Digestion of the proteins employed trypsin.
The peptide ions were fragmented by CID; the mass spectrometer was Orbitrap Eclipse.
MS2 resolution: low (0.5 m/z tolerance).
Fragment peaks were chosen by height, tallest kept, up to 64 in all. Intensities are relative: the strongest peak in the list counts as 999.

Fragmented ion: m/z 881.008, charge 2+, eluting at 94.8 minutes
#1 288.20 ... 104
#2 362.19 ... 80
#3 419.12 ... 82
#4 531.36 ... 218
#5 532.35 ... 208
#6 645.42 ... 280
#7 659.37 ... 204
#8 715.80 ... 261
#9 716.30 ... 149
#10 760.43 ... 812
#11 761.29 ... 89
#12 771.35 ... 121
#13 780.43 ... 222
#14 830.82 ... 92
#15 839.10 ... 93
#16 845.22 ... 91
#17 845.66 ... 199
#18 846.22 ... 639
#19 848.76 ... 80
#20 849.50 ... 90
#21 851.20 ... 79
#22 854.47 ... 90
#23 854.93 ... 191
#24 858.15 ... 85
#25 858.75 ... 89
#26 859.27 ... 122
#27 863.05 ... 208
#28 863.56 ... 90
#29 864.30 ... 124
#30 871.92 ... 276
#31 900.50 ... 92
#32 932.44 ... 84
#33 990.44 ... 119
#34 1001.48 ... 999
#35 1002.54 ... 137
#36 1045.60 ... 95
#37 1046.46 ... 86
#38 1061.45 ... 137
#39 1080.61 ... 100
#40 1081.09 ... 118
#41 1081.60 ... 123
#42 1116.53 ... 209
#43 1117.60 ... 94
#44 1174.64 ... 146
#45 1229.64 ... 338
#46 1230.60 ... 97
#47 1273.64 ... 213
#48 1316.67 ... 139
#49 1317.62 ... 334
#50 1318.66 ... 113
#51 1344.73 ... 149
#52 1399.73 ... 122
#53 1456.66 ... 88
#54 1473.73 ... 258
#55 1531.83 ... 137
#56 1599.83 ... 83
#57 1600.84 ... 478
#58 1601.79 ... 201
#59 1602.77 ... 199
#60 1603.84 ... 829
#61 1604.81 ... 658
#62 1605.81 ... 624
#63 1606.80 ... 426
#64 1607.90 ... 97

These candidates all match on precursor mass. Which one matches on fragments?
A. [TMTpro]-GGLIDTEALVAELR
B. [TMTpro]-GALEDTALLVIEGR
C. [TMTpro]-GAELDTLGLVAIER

A, [TMTpro]-GGLIDTEALVAELR.

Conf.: 99%
Ions assigned:
288.20 y2
362.19 b1
419.12 b2
645.42 b4
760.43 b5
761.29 b5 isotope
771.35 y7
871.92 p-18^2
900.50 y8
990.44 b7
1001.48 y9
1002.54 y9 isotope
1061.45 b8
1116.53 y10
1117.60 y10 isotope
1174.64 b9
1229.64 y11
1230.60 y11 isotope
1273.64 b10
1344.73 b11
1399.73 y13
1473.73 b12